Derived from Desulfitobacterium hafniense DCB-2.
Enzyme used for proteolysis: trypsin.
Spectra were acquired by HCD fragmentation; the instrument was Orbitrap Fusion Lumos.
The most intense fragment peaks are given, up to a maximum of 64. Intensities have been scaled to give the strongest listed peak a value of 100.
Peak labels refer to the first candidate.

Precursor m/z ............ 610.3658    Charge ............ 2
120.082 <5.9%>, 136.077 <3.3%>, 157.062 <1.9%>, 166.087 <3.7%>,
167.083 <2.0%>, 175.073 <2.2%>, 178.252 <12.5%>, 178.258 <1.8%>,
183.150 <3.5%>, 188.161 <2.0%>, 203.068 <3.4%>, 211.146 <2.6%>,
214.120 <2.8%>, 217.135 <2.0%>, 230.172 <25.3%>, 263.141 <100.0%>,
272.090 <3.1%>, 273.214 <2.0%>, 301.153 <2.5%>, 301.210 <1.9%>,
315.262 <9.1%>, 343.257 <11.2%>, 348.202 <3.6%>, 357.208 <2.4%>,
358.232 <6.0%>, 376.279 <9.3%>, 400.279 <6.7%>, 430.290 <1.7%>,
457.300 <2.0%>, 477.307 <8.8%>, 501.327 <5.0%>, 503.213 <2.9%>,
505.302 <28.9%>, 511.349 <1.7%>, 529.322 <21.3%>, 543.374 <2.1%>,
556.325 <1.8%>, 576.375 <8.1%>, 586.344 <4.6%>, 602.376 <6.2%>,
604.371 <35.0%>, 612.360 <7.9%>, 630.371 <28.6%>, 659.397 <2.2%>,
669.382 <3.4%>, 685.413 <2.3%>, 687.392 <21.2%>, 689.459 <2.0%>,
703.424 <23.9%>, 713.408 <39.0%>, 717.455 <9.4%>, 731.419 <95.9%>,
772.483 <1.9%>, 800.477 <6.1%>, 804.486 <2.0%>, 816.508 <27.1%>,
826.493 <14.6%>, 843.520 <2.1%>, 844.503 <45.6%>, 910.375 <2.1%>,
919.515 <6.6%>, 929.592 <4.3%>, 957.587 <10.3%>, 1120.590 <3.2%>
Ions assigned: imm. F at 120.08; y1 at 166.09; IP-CO internal at 183.15; IP internal at 211.15; intact tag at 230.17; y2 at 263.14; a1 at 315.26; b1 at 343.26; b2 at 400.28; a3 at 501.33; b3 at 529.32; a4 at 602.38; b4-H2O at 612.36; b4 at 630.37; a5 at 703.42; b5-H2O at 713.41; b5 at 731.42; a6 at 816.51; b6-H2O at 826.49; b6 at 844.50; a7 at 929.59; b7 at 957.59
Match: (tmt)-IGETTIIPF
Probability: 0.99
Mods: a TMT 6/10/11-plex tag on the N-terminus; Chemical formula: C55[13C]4H95N10[15N]O16; Theoretical neutral mass: 1218.7063 Da; Precursor mass error: +8.8 ppm; Intensity explained: 69%; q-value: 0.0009; Protein's organism: Desulfitobacterium hafniense; Precursor neutral mass: 1218.717 Da; Peptide ends: one end was not made by the enzyme